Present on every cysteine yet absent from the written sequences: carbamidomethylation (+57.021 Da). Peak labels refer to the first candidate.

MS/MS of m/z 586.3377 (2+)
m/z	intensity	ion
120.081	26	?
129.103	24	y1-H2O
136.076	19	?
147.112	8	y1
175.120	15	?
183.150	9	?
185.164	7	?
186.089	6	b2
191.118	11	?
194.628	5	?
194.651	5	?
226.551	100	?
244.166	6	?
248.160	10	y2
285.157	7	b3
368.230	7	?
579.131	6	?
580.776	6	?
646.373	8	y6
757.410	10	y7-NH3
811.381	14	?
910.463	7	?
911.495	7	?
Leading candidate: QGVIQGLIDTK
Confidence: 99%
PTMs: none
Chemical formula: C51H90N14O17
Calculated monoisotopic mass: 1170.6608 Da
Precursor mass error: +0.0 ppm
Explained intensity: 23%
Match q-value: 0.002
Order taken from the database: Q1-G2, I4-Q5, G6-D9

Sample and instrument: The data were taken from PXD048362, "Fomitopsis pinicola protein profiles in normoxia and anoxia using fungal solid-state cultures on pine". Organism: Fomitopsis pinicola. Digestion enzyme: trypsin. Instrument: Orbitrap Exploris 480.